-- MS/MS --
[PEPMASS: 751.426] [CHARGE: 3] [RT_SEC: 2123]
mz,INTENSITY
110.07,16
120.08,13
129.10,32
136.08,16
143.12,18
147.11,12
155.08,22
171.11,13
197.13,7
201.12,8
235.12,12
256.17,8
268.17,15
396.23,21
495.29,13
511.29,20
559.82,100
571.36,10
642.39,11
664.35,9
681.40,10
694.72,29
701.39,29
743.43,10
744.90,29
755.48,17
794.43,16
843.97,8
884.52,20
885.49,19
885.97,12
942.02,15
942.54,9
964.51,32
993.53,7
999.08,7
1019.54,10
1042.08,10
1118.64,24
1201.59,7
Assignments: 110.07 H immonium, 143.12 a(2), 155.08 internal PG, 171.11 b(2), 197.13 internal VP, 235.12 internal PH, 268.17 b(3), 396.23 internal PGIQ, 495.29 internal PGIQV, 511.29 y(9)++, 559.82 y(10)++, 571.36 y(5), 642.39 y(6), 694.72 y(20)+++, 701.39 y(13)++, 744.90 y(14)++, 755.48 y(7), 794.43 y(15)++, 843.97 y(16)++, 884.52 y(8), 1118.64 y(10)
What it could be:
- AVPGIQVVSPADPHELASVLPR | high, 99%
Modifications: none
Molecular formula: C101H166N28O30
Intensity explained: 65%
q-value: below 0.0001
Residues the ladder does not order: A1-V2, G4-Q6, P10-D12, S18-R22

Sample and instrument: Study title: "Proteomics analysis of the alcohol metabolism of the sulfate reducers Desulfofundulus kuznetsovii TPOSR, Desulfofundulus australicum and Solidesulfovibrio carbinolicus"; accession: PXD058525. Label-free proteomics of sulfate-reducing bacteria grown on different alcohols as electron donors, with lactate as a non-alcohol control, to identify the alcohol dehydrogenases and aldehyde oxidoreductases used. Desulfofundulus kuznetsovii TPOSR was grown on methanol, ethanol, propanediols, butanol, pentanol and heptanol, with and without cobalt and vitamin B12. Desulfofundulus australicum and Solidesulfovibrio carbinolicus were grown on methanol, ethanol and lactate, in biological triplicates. Sample details: material: cells; genotype: wild type; treatment: electron donor: methanol; dose: 20 mM; medium: sulfate basal medium with cobalt and vitamin B12; time: mid-exponential phase. Cleaved with trypsin. These are HCD spectra acquired on Orbitrap Exploris 480.